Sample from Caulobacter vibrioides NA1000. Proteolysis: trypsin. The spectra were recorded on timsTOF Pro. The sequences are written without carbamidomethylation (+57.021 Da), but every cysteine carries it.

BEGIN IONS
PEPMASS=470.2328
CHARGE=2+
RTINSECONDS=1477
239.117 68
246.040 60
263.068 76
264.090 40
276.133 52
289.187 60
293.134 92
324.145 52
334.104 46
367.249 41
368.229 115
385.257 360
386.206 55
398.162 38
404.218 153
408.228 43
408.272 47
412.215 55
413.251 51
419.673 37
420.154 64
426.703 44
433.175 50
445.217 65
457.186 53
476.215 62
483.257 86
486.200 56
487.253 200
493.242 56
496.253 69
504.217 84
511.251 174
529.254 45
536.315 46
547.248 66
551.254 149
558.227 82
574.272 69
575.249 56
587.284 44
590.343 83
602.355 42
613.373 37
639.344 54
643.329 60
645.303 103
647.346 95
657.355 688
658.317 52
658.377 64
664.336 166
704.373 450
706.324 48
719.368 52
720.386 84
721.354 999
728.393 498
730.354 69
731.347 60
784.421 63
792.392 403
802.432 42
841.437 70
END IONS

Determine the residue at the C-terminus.
K (lysine).

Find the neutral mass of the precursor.
Evaluating 2 × (m/z − 1.00728) gives 938.451 Da.

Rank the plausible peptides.
  FAGLM[Oxidation]DAAK - 99%

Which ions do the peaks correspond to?
- y3, 289.187
- y4, 404.218
- y5, 551.254
- y6, 664.336
- y7, 721.354
- y8, 792.392
- b3, 276.133
- y4-H2O, 386.206
- y5-CH4SO, 487.253
- y7-CH4SO, 657.355
- y8-CH4SO, 728.393
- b6-CH4SO, 587.284
- b7-CH4SO, 658.317
- int. GLM[Oxidation]D, 433.175

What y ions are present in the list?
y3, y4, y5, y6, y7 and y8.

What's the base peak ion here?
The identity of the m/z 721.354 peak is y7: the last 7 residues (GLMDAAK), charge 1+.